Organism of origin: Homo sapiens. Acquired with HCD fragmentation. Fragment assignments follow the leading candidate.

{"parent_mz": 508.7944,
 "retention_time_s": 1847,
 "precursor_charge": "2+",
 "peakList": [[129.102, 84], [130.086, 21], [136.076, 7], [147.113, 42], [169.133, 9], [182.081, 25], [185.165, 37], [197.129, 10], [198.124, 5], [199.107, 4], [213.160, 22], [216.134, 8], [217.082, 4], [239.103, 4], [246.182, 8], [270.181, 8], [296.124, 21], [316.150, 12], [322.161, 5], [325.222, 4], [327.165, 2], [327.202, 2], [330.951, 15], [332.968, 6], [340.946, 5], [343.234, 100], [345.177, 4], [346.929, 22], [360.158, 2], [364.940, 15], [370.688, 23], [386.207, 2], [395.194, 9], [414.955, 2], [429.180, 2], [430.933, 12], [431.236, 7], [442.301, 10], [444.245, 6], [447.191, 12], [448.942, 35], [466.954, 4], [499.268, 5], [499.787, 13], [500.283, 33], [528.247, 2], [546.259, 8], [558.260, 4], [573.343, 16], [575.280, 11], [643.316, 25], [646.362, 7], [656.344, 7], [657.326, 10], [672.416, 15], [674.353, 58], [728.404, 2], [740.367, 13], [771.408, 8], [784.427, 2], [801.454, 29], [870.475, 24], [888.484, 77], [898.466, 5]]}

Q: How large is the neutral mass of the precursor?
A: 1015.574 Da, found by subtracting 1.00728 from the m/z and multiplying the difference by 2.

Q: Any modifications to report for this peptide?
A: No, there is none to report.

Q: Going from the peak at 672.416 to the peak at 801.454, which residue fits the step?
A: The gap amounts to 129.038; the matching residue is glutamate (E) at residue mass 129.043.

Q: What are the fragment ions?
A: 147.113 is y1 | 246.182 is y2 | 343.234 is y3 | 442.301 is y4 | 573.343 is y5 | 672.416 is y6 | 801.454 is y7 | 888.484 is y8 | 216.134 is b2 | 345.177 is b3 | 444.245 is b4 | 575.280 is b5 | 674.353 is b6 | 771.408 is b7 | 386.207 is b7++ | 870.475 is b8 | 129.102 is y1-H2O | 130.086 is y1-NH3 | 325.222 is y3-H2O | 784.427 is y7-NH3 | 198.124 is b2-H2O | 199.107 is b2-NH3 | 327.165 is b3-H2O | 558.260 is b5-NH3 | 656.344 is b6-H2O | 657.326 is b6-NH3 | 646.362 is a6 | 499.787 is precursor-H2O++ | 500.283 is precursor-NH3++ | 169.133 is int. VP-CO | 197.129 is int. VP | 217.082 is int. SE | 316.150 is int. SEV | 360.158 is int. EVM | 447.191 is int. SEVM

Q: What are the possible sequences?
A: KSEVMVPVK
ID confidence: very high

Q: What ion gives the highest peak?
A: That's y3 at m/z 343.234, in other words the last 3 residues (PVK), charge 1+.

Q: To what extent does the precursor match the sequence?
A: m/z calculated: 508.7941. Resulting error: +0.6 ppm.

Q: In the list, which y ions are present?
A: y1, y2, y3, y4, y5, y6, y7 and y8.

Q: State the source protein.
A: Calcium/calmodulin-dependent protein kinase type 1G (CAMK1G, Q96NX5), residues 450 to 458.